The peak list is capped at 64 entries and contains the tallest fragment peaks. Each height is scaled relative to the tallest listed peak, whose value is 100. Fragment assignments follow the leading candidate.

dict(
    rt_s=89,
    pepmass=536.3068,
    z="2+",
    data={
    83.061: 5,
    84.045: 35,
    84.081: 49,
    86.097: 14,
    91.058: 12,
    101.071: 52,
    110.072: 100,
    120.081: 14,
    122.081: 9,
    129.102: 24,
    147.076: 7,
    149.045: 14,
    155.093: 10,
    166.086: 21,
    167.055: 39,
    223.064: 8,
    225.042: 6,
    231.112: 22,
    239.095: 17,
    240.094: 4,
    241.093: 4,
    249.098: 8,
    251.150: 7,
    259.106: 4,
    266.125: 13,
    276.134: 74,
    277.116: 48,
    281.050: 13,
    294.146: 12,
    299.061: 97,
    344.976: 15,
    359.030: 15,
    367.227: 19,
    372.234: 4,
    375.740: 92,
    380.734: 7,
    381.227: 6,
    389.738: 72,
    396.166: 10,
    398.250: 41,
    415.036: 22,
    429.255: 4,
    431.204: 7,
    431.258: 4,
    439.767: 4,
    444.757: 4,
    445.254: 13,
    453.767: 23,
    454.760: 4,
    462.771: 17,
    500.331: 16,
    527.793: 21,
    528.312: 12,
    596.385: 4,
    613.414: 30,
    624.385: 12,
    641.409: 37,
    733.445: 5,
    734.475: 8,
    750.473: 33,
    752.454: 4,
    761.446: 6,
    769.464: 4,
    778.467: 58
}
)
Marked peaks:
166.09 y1 +F
294.15 y2 +Q
431.20 y3 +H
372.23 b3 +KSR
429.26 b4 +G
641.41 b6 +VL
778.47 b7 +H
389.74 b7^2
453.77 b8^2 +Q
276.13 y2-H2O
277.12 y2-NH3
624.39 b6-NH3
761.45 b7-NH3
380.73 b7-H2O^2
381.23 b7-NH3^2
444.76 b8-H2O^2
445.25 b8-NH3^2
613.41 a6
750.47 a7
527.79 p-NH3^2
84.05 imm. Q-NH3
84.08 imm. K-NH3
86.10 imm. L/I
101.07 imm. Q
110.07 imm. H
120.08 imm. F
Peptide: KSRGVLHQF
ID confidence: very high, 99%
Modifications: none
Calculated mass: 1070.5985 Da
Mass error: +0.5 ppm
Matched intensity: 55%
Cleavages seen: 5 of 8
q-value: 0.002
Organism: Homo sapiens
Neutral mass: 1070.599 Da

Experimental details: The material is from Homo sapiens. The workflow contained no protease digestion step. Source instrument: Q Exactive HF.